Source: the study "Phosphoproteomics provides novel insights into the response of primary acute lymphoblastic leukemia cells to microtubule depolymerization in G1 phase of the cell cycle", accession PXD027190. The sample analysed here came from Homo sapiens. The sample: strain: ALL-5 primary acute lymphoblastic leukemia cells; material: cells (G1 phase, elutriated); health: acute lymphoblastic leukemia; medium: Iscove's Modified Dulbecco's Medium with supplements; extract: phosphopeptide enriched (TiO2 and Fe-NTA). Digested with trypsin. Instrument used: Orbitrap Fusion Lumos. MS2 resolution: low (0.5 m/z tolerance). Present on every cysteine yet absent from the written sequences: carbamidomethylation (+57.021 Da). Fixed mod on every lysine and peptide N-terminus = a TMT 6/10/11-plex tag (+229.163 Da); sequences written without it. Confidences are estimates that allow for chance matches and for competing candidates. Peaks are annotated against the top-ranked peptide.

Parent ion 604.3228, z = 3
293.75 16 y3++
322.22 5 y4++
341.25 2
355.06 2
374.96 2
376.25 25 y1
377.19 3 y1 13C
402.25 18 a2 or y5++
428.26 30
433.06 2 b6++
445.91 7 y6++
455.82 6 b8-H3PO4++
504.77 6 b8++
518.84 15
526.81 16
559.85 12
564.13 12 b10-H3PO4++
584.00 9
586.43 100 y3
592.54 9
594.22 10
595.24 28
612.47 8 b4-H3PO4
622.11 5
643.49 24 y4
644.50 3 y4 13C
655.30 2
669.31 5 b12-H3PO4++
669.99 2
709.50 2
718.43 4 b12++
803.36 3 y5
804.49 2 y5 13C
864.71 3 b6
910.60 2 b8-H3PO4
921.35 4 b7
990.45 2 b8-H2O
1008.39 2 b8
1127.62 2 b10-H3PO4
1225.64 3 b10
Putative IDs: {"SILS[+79.9663]PGGSCGPIK": "good", "S[+79.9663]ILSPGGSCGPIK": "speculative"}
Calculated mass: 1809.9466 Da
Error: +0.0 ppm
Explained intensity: 65%